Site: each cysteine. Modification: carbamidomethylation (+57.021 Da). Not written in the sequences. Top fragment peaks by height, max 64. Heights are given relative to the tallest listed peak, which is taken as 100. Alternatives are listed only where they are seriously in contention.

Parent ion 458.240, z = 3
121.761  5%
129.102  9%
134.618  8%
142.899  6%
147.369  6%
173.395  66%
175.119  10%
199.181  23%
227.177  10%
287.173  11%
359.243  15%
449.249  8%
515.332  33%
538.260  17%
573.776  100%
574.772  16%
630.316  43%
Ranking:
1. LLAEEEDIERR, secure
Modifications: none | Monoisotopic mass: 1371.6994 Da | Matched intensity: 55% | Bond coverage: 5 of 10 | From protein: Small ribosomal subunit protein uS3 (rpsC, A0A0D8FWT4) | Position in protein: 268-278 | Species: Ferrimicrobium acidiphilum | Neutral mass: 1371.698 Da | Order taken from the database: E4-D7, I8-R10
Identified fragments:
y1+	175.119
a2+	199.181
b2+	227.177
y4++	287.173
y8++	538.260
y9++	573.776
y10++	630.316

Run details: Biological source: Ferrimicrobium acidiphilum DSM 19497. Experimental condition: run type: fraction series; strain: DSM 19497; material: cells; fraction: basic reverse phase fraction 02. Digested with trypsin. The mass spectrometer used was Orbitrap Fusion, with HCD as the fragmentation method.